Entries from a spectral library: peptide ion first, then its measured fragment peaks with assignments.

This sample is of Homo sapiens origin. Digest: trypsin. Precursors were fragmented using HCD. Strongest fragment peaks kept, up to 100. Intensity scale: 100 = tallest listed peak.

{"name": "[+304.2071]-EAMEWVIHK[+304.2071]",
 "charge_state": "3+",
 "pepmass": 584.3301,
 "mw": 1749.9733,
 "ions": [[765.377, 100, "b4"], [159.091, 71, "immonium W"], [451.321, 65, "y1"], [588.379, 54, "y2"], [951.456, 42, "b5"], [110.071, 39, "immonium H"], [294.694, 39, "y2(2+)"], [636.335, 26, "b3"], [701.464, 25, "y3"], [1007.624, 21], [1050.523, 20, "b6"], [505.295, 19, "b2"], [1006.629, 15], [923.462, 14, "a5"], [305.215, 14, "whole tag"], [434.258, 14, "b1"], [1012.643, 11], [1011.638, 11], [388.289, 9], [230.172, 9], [737.381, 8, "a4"], [921.466, 7], [120.081, 7], [1010.633, 6], [822.398, 6], [187.086, 5], [800.532, 5, "y4"], [351.236, 5, "y3(2+)"], [1014.632, 5], [136.076, 5], [433.275, 5], [251.150, 4, "internal IH"], [1005.635, 4], [1163.605, 4, "b7"], [166.061, 4], [546.358, 4], [156.077, 4], [570.368, 4, "y2-18"], [736.487, 4], [617.396, 4], [564.405, 4], [608.340, 4, "a3"], [717.455, 4], [1022.536, 3, "a6"], [540.851, 3], [285.688, 3], [552.370, 3], [450.317, 3], [428.241, 3], [623.407, 3], [233.182, 3], [258.160, 3, "internal WV-28"], [604.377, 3], [227.756, 3], [677.484, 3], [232.179, 3], [893.477, 3], [418.299, 3], [907.464, 3], [834.400, 3], [797.932, 3], [795.934, 2], [298.118, 2, "internal EW-18"], [294.191, 2], [863.557, 2], [476.232, 2], [234.124, 2], [406.264, 2, "a1"], [986.607, 2, "y5"], [764.373, 2], [491.293, 2], [517.367, 2], [601.363, 2], [580.367, 2], [269.161, 2], [447.169, 2, "internal MEW"], [323.226, 2], [261.091, 2, "internal ME"], [185.165, 2], [1440.742, 2], [461.310, 2], [750.472, 2], [933.453, 2, "b5-18"], [911.477, 2], [390.303, 2], [563.395, 2], [477.302, 2, "a2"], [432.258, 1], [159.100, 1], [938.601, 1], [286.154, 1, "internal WV"], [1430.709, 1], [936.591, 1], [304.212, 1], [431.252, 1], [935.596, 1], [544.339, 1], [463.302, 1], [316.130, 1, "internal EW"], [223.155, 1, "internal IH-28"]]}
Match probability: 99%

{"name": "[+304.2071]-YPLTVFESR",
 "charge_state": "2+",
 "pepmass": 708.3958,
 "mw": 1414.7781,
 "ions": [[1255.647, 100], [948.512, 69, "y8"], [1254.647, 66], [1260.662, 58], [468.279, 58, "b1"], [262.151, 56, "y2"], [1259.661, 50], [1258.659, 39], [440.284, 35, "a1"], [175.119, 28, "y1"], [312.192, 19, "internal PLT"], [245.124, 19, "y2-17"], [1253.647, 18], [305.215, 18, "whole tag"], [779.460, 17, "b4"], [120.081, 15, "immonium F"], [294.181, 15, "internal PLT-18"], [761.454, 14, "b4-18"], [878.532, 12, "b5"], [227.752, 12], [158.092, 11, "y1-17"], [1242.647, 11], [411.260, 10, "internal PLTV"], [1238.627, 10], [931.489, 10, "y8-17"], [230.171, 10], [1237.626, 10], [1186.621, 10], [678.415, 9, "b3"], [521.234, 8, "y4-17"], [381.229, 8], [393.249, 8], [1183.607, 7], [1241.633, 7], [558.325, 7, "internal PLTVF"], [637.329, 7, "y5"], [738.381, 7, "y6"], [607.312, 6], [211.144, 6], [1111.580, 6], [1285.644, 6], [1216.642, 6], [699.393, 6, "precursor-18(2+)"], [538.261, 6, "y4"], [1284.639, 5], [888.477, 5], [1236.627, 5], [139.518, 5], [930.504, 5, "y8-18"], [277.119, 5], [356.157, 4], [579.315, 4], [1282.645, 4], [1240.650, 4], [183.149, 4], [1210.639, 4], [112.087, 4, "immonium R-17"], [777.909, 4], [946.308, 3], [304.233, 3], [1211.627, 3], [116.071, 3], [367.235, 3], [653.273, 3], [690.406, 3], [932.481, 3], [139.407, 3], [479.990, 3], [110.072, 3], [115.087, 3], [140.076, 3], [207.123, 3], [489.640, 3], [668.322, 3], [139.853, 3], [111.444, 3]]}
Match probability: 99%

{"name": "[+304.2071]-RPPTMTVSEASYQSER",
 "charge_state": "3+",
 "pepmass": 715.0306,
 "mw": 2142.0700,
 "ions": [[993.978, 100], [175.119, 65, "y1"], [1683.768, 55], [1057.460, 45, "y9+i"], [842.388, 44], [1056.457, 43, "y9"], [991.974, 37], [136.075, 37, "immonium Y"], [731.889, 35], [840.383, 32, "y7"], [652.855, 26, "b9(2+)+i"], [688.372, 25, "b10(2+)+i"], [444.291, 24], [985.970, 23], [991.474, 20], [700.689, 19], [722.884, 19], [731.388, 18, "b11(2+)"], [769.346, 18, "y6"], [985.471, 18], [687.872, 17, "b10(2+)"], [1257.571, 17, "y11+i"], [652.354, 16, "b9(2+)"], [1007.977, 16], [709.361, 16, "precursor-17(3+)"], [969.425, 15, "y8"], [1156.526, 14, "y10+i"], [1682.767, 13, "y15"], [112.087, 13, "immonium R-17"], [1155.524, 13, "y10"], [158.092, 12, "y1-17"], [984.968, 11], [1256.570, 11, "y11"], [671.345, 11], [306.197, 11], [972.966, 10], [217.082, 10], [1388.617, 10], [682.313, 10, "y5"], [739.442, 10, "b4-17"], [971.966, 9], [722.374, 9], [1275.677, 9], [271.175, 9, "b2-17(2+)"], [972.452, 8], [356.228, 8], [1007.475, 8], [305.191, 8], [304.189, 8], [588.334, 8, "b8(2+)+i"], [480.785, 8], [307.196, 8], [587.833, 8, "b8(2+)"], [110.555, 7], [374.166, 7, "y3-17"], [494.781, 7, "b6(2+)"], [370.226, 7, "b4-17(2+)"], [391.193, 7, "y3"], [115.087, 7], [530.317, 7], [110.499, 7], [1270.654, 7], [957.959, 7], [544.317, 6, "b7(2+)"], [877.450, 6], [519.253, 6, "y4"], [638.855, 6], [189.087, 6], [1586.721, 6], [269.124, 6], [461.318, 6, "b1"], [1387.615, 6, "y12"], [223.108, 5], [1639.746, 5], [116.071, 5], [292.129, 5], [804.416, 5], [1274.664, 5], [821.936, 5], [1665.764, 5], [1489.657, 5], [813.424, 5], [982.969, 5], [472.770, 5], [173.128, 5], [419.294, 5], [833.376, 5, "y15-17(2+)"], [1273.667, 5], [110.610, 5], [230.171, 5], [110.443, 5], [287.134, 5, "y2-17"], [1269.674, 5], [231.162, 5, "b1(2+)"], [157.108, 5, "y1-18"], [110.071, 4], [361.219, 4], [1006.973, 4], [347.223, 4], [970.962, 4]]}
Match probability: 99%

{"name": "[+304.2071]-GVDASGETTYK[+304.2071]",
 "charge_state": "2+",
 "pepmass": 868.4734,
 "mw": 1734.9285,
 "ions": [[576.332, 100, "b3"], [451.322, 83, "y1"], [1580.813, 68], [1579.808, 61], [230.172, 58], [920.464, 53, "b7"], [1578.812, 50], [614.383, 41, "y2"], [1021.515, 39, "b8"], [1575.787, 39], [816.479, 36, "y4"], [715.430, 35, "y3"], [305.216, 34, "whole tag"], [362.239, 33, "b1"], [1160.611, 33, "y8"], [647.369, 32, "b4"], [1574.807, 30], [734.397, 28, "b5"], [461.305, 26, "b2"], [1089.576, 25, "y7"], [227.756, 23], [1104.549, 20, "b9-18"], [791.425, 20, "b6"], [433.312, 20, "a2"], [1002.543, 19, "y6"], [1122.562, 19, "b9"], [1257.636, 17, "y9-18"], [1275.635, 17, "y9"], [892.475, 15, "a7"], [1285.620, 15, "b10"], [1267.612, 14, "b10-18"], [1573.807, 14], [233.181, 14], [1563.795, 13], [232.179, 12], [388.290, 11], [1507.778, 11], [1506.779, 10], [752.886, 10], [1078.537, 10], [945.524, 9, "y5"], [1561.799, 9], [1558.755, 9], [1003.525, 8], [859.466, 8, "precursor-18(2+)"], [1559.786, 8], [334.243, 7, "a1"], [1431.732, 7], [706.406, 7, "a5"], [790.444, 7], [110.071, 7], [840.389, 7], [1147.602, 6], [175.119, 6], [695.502, 6], [697.378, 6], [1013.879, 5], [1118.555, 5], [313.112, 5], [442.442, 5], [196.193, 5], [202.951, 5], [312.567, 5], [240.654, 5], [309.305, 5], [119.250, 5], [306.142, 5]]}
Match probability: 99%

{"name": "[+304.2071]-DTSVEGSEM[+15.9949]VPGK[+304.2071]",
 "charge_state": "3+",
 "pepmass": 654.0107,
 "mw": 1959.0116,
 "ions": [[605.394, 100, "y3"], [321.209, 58], [707.389, 44, "b4"], [508.342, 32, "y2"], [303.201, 31, "y3(2+)"], [836.431, 27, "b5"], [608.320, 24, "b3"], [451.320, 15, "y1"], [893.453, 15, "b6"], [962.474, 13, "b7-18"], [1109.525, 12, "b8"], [590.311, 10, "b3-18"], [418.720, 8], [256.092, 8, "internal EGS-18"], [345.193, 8], [797.366, 8], [679.392, 7, "a4"], [199.071, 7, "internal SE-18"], [546.261, 7], [980.482, 7, "b7"], [277.085, 7, "internal EM[+15.9949]"], [689.377, 7, "b4-18"], [420.242, 6, "b1"], [219.116, 6, "internal M[+15.9949]V-28"], [704.462, 6, "y4"], [305.215, 5, "whole tag"], [447.230, 5], [336.221, 5], [259.074, 5, "internal EM[+15.9949]-18"], [619.781, 5], [604.392, 4], [650.333, 4], [238.081, 4], [521.289, 4, "b2"], [213.087, 4], [1256.564, 4, "b9"], [1192.563, 4, "b9-64"], [632.323, 4], [481.743, 4], [230.170, 4], [166.053, 3], [623.369, 3], [808.437, 3, "a5"], [385.134, 3], [1091.514, 3, "b8-18"], [399.187, 3], [346.106, 3, "internal SEM[+15.9949]-18"], [169.060, 3, "internal EG-18"], [390.181, 3], [597.337, 3], [217.081, 3, "internal SE"], [388.288, 3], [354.198, 3], [155.081, 3, "internal PG"], [233.181, 3], [403.128, 3], [227.746, 2], [504.310, 2], [532.263, 2], [1081.530, 2, "a8"], [476.749, 2], [274.103, 2, "internal EGS"], [187.071, 2, "internal EG"], [175.119, 2], [610.775, 2], [490.747, 2], [328.096, 2], [952.486, 2, "a7"], [155.117, 2], [228.097, 2], [364.117, 2, "internal SEM[+15.9949]"], [421.136, 2, "internal GSEM[+15.9949]"], [232.178, 2], [110.071, 2], [433.272, 2], [367.124, 2], [733.368, 2], [467.746, 2], [466.356, 2], [159.076, 2, "internal EG-28"], [851.500, 2, "y5"], [910.457, 2], [323.225, 2], [196.060, 2], [580.326, 1, "a3"], [357.140, 1], [734.404, 1], [875.439, 1, "b6-18"], [706.386, 1], [1147.588, 1], [145.060, 1, "internal GS"], [304.150, 1], [818.423, 1, "b5-18"], [464.334, 1], [247.111, 1, "internal M[+15.9949]V"], [507.337, 1], [339.129, 1], [1146.582, 1], [409.713, 1], [167.081, 1]]}
Match probability: 99%